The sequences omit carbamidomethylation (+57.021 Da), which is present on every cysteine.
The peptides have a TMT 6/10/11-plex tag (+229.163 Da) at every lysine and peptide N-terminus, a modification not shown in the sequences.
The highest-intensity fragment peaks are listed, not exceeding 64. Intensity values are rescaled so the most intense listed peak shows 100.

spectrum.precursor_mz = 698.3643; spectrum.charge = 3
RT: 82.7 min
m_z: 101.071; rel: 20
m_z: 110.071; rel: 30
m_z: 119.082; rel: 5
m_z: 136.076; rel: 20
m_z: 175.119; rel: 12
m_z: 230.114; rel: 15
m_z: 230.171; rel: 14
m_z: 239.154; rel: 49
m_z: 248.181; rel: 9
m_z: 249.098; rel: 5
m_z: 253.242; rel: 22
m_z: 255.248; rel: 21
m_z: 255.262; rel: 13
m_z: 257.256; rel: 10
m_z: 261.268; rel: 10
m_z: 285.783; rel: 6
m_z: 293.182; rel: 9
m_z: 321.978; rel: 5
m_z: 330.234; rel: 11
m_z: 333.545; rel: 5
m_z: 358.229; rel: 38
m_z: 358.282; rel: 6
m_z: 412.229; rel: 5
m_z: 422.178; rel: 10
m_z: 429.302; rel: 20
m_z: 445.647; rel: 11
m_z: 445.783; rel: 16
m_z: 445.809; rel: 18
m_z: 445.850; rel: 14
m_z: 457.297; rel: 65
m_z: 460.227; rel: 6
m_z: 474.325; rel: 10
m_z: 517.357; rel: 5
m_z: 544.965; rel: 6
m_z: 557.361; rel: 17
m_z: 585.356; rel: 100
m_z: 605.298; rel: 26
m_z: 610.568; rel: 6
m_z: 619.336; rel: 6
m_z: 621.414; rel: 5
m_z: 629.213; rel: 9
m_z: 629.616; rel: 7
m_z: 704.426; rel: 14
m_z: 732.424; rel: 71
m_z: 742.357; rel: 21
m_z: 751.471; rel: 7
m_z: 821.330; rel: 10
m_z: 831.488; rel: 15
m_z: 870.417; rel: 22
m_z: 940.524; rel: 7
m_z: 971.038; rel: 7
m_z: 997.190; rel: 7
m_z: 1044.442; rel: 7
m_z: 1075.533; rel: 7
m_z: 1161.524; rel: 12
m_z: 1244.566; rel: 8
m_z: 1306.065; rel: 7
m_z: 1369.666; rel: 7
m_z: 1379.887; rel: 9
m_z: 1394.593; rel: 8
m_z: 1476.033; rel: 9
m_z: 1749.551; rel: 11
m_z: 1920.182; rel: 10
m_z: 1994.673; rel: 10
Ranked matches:
* GAVQFVTQYQHSNTQR | near certain
Mods: only the fixed ones
Chemical formula: C88[13C]4H142N27[15N]O28
Theoretical neutral mass: 2092.0653 Da
Mass error: +2.8 ppm
Share of listed intensity explained: 55%
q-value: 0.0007
Protein's organism: Cyprinodon variegatus
Observed mass: 2092.071 Da
Order taken from the database: G1-A2, T7-Y9, S12-Q15
Annotation: 101.071 = Q immonium, 110.071 = H immonium, 136.076 = Y immonium, 175.119 = y1, 230.114 = int. TQ, 230.171 = tag ion, 330.234 = a2, 358.229 = b2, 429.302 = a3, 457.297 = b3, 557.361 = a4, 585.356 = b4, 605.298 = y5, 704.426 = a5, 732.424 = b5, 742.357 = y6, 831.488 = b6, 870.417 = y7, 1244.566 = y10-18

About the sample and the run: The sample analysed here came from Cyprinodon variegatus. Enzyme: trypsin. Acquisition instrument: LTQ Orbitrap Elite.